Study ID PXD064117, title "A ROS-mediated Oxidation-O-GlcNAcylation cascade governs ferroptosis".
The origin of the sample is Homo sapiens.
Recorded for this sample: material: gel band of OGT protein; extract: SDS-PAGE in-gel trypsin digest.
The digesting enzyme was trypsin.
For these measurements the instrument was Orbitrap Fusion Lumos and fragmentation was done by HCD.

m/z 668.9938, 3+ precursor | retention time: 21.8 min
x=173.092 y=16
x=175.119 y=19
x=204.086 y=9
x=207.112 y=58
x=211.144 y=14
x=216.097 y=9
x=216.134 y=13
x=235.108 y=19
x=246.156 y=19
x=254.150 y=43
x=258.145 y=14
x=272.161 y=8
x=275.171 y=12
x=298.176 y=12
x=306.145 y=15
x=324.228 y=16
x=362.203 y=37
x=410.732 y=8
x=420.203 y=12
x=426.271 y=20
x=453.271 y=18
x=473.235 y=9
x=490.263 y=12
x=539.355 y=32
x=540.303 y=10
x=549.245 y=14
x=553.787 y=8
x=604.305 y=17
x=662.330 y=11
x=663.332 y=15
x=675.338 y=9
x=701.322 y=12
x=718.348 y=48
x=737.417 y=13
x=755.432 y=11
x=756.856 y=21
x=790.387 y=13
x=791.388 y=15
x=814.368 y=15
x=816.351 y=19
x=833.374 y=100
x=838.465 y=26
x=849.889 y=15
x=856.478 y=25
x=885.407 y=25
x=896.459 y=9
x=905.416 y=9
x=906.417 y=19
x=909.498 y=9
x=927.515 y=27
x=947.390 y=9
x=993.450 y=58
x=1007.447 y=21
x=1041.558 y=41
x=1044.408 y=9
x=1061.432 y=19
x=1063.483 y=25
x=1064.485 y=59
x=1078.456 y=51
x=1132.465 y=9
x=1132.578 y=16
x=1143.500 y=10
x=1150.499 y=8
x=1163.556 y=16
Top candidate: KSPLIESTANMDNNQSQK 99%
Calculated monoisotopic mass: 2003.9582 Da | Precursor error: +0.7 ppm | Intensity explained: 52% | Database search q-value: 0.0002 | Taxon: Homo sapiens | Precursor neutral mass: 2003.960 Da
Identified fragments:
ion	m/z
y7	833.374
y9	1078.456
y6	718.348
b10	1041.558
y3	362.203
b5	539.355
b9	927.515
b8-H2O	838.465
b8	856.478
b4	426.271
y9-NH3	1061.432
y7-NH3	816.351
internal PLIE	453.271
y5	604.305
internal PLI	324.228
y3-NH3++	173.092
internal PL	211.144
y2-NH3	258.145
b2	216.134
b7-H2O	737.417
y2	275.171
internal SPL	298.176
y6-NH3	701.322
y4	490.263
b7	755.432
internal PLIES	540.303
y4-NH3	473.235
b9-H2O	909.498
y8-NH3	947.390
internal QS	216.097
y10-NH3	1132.465